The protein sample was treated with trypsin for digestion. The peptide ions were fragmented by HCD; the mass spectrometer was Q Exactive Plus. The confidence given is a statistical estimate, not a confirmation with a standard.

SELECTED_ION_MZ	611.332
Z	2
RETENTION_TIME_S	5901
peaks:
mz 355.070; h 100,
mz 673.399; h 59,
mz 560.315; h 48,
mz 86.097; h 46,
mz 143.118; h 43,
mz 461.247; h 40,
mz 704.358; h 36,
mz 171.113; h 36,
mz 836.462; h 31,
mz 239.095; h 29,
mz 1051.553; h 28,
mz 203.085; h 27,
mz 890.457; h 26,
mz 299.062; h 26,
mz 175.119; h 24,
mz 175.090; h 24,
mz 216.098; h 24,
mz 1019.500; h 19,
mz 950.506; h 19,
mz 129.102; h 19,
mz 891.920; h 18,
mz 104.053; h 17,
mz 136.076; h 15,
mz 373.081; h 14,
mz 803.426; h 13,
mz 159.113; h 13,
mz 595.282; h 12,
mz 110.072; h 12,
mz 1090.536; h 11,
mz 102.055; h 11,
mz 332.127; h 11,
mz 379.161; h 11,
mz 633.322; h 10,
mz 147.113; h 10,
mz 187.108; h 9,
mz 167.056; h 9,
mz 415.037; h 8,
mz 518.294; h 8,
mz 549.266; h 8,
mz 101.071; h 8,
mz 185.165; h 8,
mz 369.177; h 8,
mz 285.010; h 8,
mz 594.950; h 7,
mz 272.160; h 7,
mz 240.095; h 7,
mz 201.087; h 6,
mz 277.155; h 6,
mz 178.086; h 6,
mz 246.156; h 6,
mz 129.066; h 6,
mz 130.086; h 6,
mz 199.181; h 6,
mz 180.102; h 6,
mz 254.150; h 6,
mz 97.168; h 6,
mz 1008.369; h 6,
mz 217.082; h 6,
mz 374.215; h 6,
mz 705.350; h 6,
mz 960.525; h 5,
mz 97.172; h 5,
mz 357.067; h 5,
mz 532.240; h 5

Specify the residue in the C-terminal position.
Residue: arginine (R).

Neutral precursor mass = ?
Subtract 1.00728 from the m/z and multiply the result by 2: 1220.649 Da.

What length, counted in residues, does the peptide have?
11 residues long.

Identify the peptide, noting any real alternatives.
AVTNYLVSQAR, high

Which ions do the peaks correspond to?
mz,ion
86.097,immonium L/I
101.071,immonium Q
136.076,immonium Y
143.118,a2+
159.113,int. VS-CO
171.113,b2+
175.119,y1+
187.108,int. VS
216.098,int. TN
246.156,y2+
254.150,b3-H2O+
272.160,b3+
277.155,int. YL
369.177,b4-NH3+
374.215,y3+
379.161,int. TNY
461.247,y4+
532.240,b5-NH3+
549.266,b5+
560.315,y5+
673.399,y6+
836.462,y7+
950.506,y8+
1051.553,y9+

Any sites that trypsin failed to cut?
No site was missed.

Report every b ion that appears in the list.
b2, b3 and b5.

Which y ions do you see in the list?
y1, y2, y3, y4, y5, y6, y7, y8 and y9.

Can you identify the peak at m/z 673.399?
m/z 673.399 is assigned as y6+, that is, the last 6 residues (LVSQAR), charge 1+.